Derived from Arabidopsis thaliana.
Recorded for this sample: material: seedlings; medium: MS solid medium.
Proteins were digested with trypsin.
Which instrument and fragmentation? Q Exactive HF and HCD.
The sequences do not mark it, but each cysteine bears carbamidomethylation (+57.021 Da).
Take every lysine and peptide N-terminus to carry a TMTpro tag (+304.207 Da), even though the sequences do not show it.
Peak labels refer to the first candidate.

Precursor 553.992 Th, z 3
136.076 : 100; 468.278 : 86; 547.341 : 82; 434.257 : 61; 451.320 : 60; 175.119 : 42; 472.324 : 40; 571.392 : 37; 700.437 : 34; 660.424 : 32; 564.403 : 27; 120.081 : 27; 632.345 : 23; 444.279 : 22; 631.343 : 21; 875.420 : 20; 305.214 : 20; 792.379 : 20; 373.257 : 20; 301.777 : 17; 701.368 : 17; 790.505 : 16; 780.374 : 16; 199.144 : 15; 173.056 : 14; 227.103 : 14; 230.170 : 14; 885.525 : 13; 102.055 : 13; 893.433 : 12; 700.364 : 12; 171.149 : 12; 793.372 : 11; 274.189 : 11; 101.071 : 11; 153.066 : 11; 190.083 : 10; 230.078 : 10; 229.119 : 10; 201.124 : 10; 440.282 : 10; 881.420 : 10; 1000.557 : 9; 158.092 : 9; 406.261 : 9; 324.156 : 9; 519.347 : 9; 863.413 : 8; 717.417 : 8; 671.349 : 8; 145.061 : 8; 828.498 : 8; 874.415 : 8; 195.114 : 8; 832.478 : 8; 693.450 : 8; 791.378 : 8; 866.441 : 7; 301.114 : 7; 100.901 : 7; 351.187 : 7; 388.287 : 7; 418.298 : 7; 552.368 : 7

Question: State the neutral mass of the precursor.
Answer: In daltons, 1658.954, from (m/z − 1.00728) × 3.

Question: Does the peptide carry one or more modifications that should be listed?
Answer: Yes, this peptide carries deamidation on N4.

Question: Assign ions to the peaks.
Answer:
175.119	y1
274.189	y2
373.257	y3
472.324	y4
571.392	y5
700.437	y6
828.498	y7
885.525	y8
1000.557	y9
434.257	b1
547.341	b2
660.424	b3
832.478	b5
158.092	y1-NH3
406.261	a1
519.347	a2
301.114	int. N[Deamidated]GQ
101.071	Q immonium
102.055	E immonium
305.214	tag ion

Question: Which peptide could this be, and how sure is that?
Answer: ELLN[Deamidated]GQEVVVVR
Confidence: 0.99
Competing matches: n/a

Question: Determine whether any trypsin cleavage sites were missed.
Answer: No.